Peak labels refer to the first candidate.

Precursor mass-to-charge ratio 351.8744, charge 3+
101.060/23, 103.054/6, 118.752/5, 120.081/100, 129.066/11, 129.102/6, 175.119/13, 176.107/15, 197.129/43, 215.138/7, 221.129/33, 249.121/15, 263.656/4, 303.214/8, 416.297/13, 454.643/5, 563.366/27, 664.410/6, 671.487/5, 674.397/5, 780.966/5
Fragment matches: 175.119 is y1, 303.214 is y2, 416.297 is y3, 563.366 is y4, 664.410 is y5, 215.138 is a2, 221.129 is int FT-CO, 249.121 is int FT, 120.081 is Imm-F
Top candidate: EIFTFLKR (confidence 99%)
Elemental formula: C51H80N12O12 | Theoretical neutral mass: 1052.6019 Da | Precursor mass error: -0.5 ppm | Intensity explained: 63% | Bond coverage: 5 of 7 | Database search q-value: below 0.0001 | Observed mass: 1052.601 Da | Stretches of unproven order: E1-F3

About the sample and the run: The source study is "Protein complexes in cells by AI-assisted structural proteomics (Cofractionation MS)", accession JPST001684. The sample was taken from Bacillus subtilis subsp. subtilis str. 168. Recorded for this sample: strain: 168. Protein digestion was performed with trypsin. Analysis was carried out on Q Exactive.